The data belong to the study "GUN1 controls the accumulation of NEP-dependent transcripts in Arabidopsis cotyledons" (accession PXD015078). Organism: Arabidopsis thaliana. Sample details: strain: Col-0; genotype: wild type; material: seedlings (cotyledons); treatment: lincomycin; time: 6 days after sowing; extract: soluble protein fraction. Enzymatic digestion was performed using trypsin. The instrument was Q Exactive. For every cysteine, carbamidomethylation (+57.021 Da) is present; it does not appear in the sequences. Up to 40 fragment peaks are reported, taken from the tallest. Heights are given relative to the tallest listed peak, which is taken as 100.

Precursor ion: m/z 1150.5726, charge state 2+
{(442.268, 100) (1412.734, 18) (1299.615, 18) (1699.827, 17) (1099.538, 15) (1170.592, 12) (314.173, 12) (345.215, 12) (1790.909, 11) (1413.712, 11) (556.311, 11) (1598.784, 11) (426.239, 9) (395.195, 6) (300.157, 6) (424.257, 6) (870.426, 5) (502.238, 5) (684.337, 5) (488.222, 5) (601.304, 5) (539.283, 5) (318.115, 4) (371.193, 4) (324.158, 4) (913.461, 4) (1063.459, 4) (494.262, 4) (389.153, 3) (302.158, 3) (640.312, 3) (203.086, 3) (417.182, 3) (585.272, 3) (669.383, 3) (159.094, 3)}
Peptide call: LADAMVTWIEAWDELNPPTK
Reliability: 0.99
PTMs: none
Elemental formula: C105H158N24O32S
Monoisotopic mass: 2299.1195 Da
Error: +4.9 ppm
Share of listed intensity explained: 77%
Protein's organism: Arabidopsis thaliana
Precursor neutral mass: 2299.131 Da
Order taken from the database: L1-D3, W8-I9, D13-E14, P18-K20
Peaks accounted for: 159.094 W immonium; 203.086 internal-AM; 300.157 b3; 314.173 internal-IEA; 318.115 internal-DAM; 345.215 y3; 371.193 b4; 389.153 internal-ADAM; 417.182 internal-DAMV; 424.257 y4-H2O; 442.268 y4; 502.238 b5; 539.283 y5-NH3; 556.311 y5; 601.304 b6; 669.383 y6; 684.337 b7-H2O; 870.426 b8-H2O; 913.461 y8; 1099.538 y9; 1170.592 y10; 1299.615 y11; 1598.784 y13; 1699.827 y14